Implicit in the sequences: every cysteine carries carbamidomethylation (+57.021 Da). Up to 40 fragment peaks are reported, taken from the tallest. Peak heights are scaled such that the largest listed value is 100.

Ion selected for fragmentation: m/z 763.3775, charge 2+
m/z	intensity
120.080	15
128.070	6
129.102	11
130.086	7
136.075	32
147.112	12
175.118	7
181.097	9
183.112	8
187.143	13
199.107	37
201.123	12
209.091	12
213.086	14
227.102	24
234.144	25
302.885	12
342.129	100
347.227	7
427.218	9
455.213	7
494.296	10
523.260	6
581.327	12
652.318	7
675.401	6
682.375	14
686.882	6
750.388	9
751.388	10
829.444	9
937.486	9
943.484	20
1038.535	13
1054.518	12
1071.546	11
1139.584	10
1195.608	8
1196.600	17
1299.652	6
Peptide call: [+26.0157]-EADIQNFTSFISK (confidence 90%)
Mods: an acetaldehyde adduct on the N-terminus
Error: -3.7 ppm
Explained intensity: 67%
Protein's organism: Mus musculus
Precursor neutral mass: 1524.740 Da
Assignments: 147.112: y1+ +K | 234.144: y2+ +S | 347.227: y3+ +I | 494.296: y4+ +F | 581.327: y5+ +S | 682.375: y6+ +T | 829.444: y7+ +F | 943.484: y8+ +N | 1071.546: y9+ +Q | 1299.652: y11+ +DI | 227.102: b2+ +[+26.0157]-EA | 342.129: b3+ +D | 455.213: b4+ +I | 129.102: y1-H2O+ | 130.086: y1-NH3+ | 1054.518: y9-NH3+ | 209.091: b2-H2O+ | 128.070: a1+ | 199.107: a2+ | 427.218: a4+ | 183.112: internal IS-H2O | 201.123: internal IS | 120.080: F immonium

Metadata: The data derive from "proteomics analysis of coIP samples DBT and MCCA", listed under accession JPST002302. The sample was taken from Mus musculus. Experimental condition: treatment: anti-DBT antibody pull-down. Digestion protease: trypsin. Spectra from Q Exactive, fragmentation method HCD.